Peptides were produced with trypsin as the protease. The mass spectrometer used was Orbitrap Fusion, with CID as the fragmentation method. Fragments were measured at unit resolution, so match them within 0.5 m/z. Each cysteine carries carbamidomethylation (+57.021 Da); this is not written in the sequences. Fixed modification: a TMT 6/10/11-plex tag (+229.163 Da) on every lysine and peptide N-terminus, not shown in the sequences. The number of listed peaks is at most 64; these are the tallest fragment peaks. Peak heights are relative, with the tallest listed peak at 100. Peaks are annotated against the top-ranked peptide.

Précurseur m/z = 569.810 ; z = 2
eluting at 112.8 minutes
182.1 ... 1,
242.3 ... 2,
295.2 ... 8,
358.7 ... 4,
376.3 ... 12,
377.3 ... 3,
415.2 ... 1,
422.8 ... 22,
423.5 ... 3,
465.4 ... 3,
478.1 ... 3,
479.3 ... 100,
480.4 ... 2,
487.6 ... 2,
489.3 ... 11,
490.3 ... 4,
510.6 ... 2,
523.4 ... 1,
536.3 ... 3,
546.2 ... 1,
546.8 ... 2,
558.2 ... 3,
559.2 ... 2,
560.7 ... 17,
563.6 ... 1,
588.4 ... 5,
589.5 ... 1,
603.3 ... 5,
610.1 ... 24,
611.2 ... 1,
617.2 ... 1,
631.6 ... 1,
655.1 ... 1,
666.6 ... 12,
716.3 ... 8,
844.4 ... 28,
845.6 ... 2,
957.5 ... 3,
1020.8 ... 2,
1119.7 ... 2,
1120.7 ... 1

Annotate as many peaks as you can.
295.2: y(2)
415.2: b(2)
536.3: y(4)
560.7: parent-H2O²⁺
603.3: b(4)
716.3: b(5)
844.4: b(6)
845.6: b(6) isotope
957.5: b(7)

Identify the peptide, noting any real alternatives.
GQGMIQIY (99%)

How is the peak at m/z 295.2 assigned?
What appears at m/z 295.2 is y(2), namely the last 2 residues (IY), charge 1+.